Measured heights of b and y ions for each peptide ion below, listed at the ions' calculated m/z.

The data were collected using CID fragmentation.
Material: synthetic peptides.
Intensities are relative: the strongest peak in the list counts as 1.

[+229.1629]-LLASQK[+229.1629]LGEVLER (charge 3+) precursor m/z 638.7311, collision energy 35
[304.162,0.02] <y2>
[343.254,0.25] <b1>
[417.246,0.04] <y3>
[456.338,0.20] <b2>
[516.314,0.32] <y4>
[527.375,0.17] <b3>
[550.366,0.53] <b6++>
[586.864,0.08] <y8++>
[606.908,0.37] <b7++>
[614.407,0.07] <b4>
[645.357,0.02] <y5>
[650.893,0.05] <y9++>
[694.409,0.28] <y10++>
[699.940,0.86] <b9++>
[702.378,0.24] <y6>
[729.927,0.42] <y11++>
[742.466,0.06] <b5>
[749.474,0.85] <b10++>
[786.470,1.00] <y12++>
[806.016,0.59] <b11++>
[815.462,0.15] <y7>
[870.537,0.77] <b12++>
[1172.720,0.01] <y8>
[1269.829,0.01] <b8>
[1300.779,0.01] <y9>
[1398.872,0.02] <b9>

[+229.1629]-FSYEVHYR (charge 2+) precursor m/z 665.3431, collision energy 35
[338.182,0.08] <y2>
[377.239,0.20] <b1>
[433.711,0.02] <y6++>
[464.271,0.11] <b2>
[475.241,0.12] <y3>
[477.227,0.02] <y7++>
[496.756,0.58] <b6++>
[574.310,0.73] <y4>
[578.287,0.17] <b7++>
[627.334,0.14] <b3>
[703.352,0.08] <y5>
[756.377,1.00] <b4>
[855.445,0.81] <b5>
[866.416,0.17] <y6>
[953.448,0.49] <y7>
[992.504,0.36] <b6>
[1155.567,0.19] <b7>

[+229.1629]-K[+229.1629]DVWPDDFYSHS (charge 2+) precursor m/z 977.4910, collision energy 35
[330.141,0.07] <y3>
[493.204,0.07] <y4>
[587.428,0.21] <b1>
[600.345,0.25] <b6++>
[640.273,0.32] <y5>
[657.858,0.71] <b7++>
[684.281,0.03] <y11++>
[702.455,1.00] <b2>
[731.393,0.39] <b8++>
[755.299,0.41] <y6>
[801.523,0.47] <b3>
[812.924,0.32] <b9++>
[856.440,0.44] <b10++>
[870.326,0.04] <y7>
[924.970,0.72] <b11++>
[967.379,0.15] <y8>
[987.603,0.68] <b4>
[1084.656,0.03] <b5>
[1153.458,0.14] <y9>
[1199.682,0.74] <b6>
[1252.527,0.26] <y10>
[1314.709,0.76] <b7>
[1367.554,0.06] <y11>
[1461.778,0.15] <b8>
[1624.841,0.23] <b9>
[1711.873,0.14] <b10>

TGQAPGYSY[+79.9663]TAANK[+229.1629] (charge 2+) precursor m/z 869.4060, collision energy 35
[287.135,0.01] <b3>
[358.172,0.03] <b4>
[376.276,0.03] <y1>
[490.319,0.05] <y2>
[512.246,0.01] <b6>
[561.356,0.05] <y3>
[632.393,0.03] <y4>
[642.297,0.02] <y9++>
[675.310,0.02] <b7>
[690.824,1.00] <y10++>
[726.342,0.23] <y11++>
[733.441,0.04] <y5>
[762.342,0.02] <b8>
[790.371,0.03] <y12++>
[818.882,0.02] <y13++>
[976.470,0.04] <y6>
[1005.371,0.01] <b9>
[1063.502,0.09] <y7>
[1226.566,0.02] <y8>
[1248.493,0.02] <b12>
[1283.587,0.02] <y9>
[1362.536,0.02] <b13>
[1380.640,0.12] <y10>

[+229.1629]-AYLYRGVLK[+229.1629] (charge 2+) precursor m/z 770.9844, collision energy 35
[301.207,0.40] <b1>
[376.276,0.82] <y1>
[448.763,0.03] <b5++>
[464.271,0.43] <b2>
[477.274,0.16] <b6++>
[482.811,0.10] <y6++>
[489.360,0.32] <y2>
[526.808,0.17] <b7++>
[539.353,0.03] <y7++>
[577.355,0.43] <b3>
[583.350,0.38] <b8++>
[588.428,0.11] <y3>
[620.884,0.13] <y8++>
[645.450,1.00] <y4>
[740.418,0.69] <b4>
[801.551,0.13] <y5>
[896.519,0.51] <b5>
[953.541,0.08] <b6>
[964.614,0.40] <y6>
[1052.609,0.25] <b7>
[1077.698,0.32] <y7>
[1165.693,0.63] <b8>
[1240.761,0.40] <y8>

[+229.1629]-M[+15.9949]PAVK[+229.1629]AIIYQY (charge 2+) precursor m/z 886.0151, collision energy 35
[310.140,0.02] <y2>
[377.206,0.16] <b1>
[473.203,0.03] <y3>
[501.315,0.04] <b5++>
[536.833,0.07] <b6++>
[545.295,0.03] <b3>
[586.287,0.02] <y4>
[593.375,0.32] <b7++>
[644.364,0.04] <b4>
[649.917,0.58] <b8++>
[697.916,0.02] <y10++>
[699.371,0.37] <y5>
[731.449,0.47] <b9++>
[770.408,0.01] <y6>
[795.478,1.00] <b10++>
[1001.622,0.02] <b5>
[1072.659,0.02] <b6>
[1127.666,0.09] <y7>
[1185.743,0.06] <b7>
[1226.735,0.03] <y8>
[1297.772,0.02] <y9>
[1298.827,0.07] <b8>
[1394.824,0.40] <y10>
[1461.890,0.03] <b9>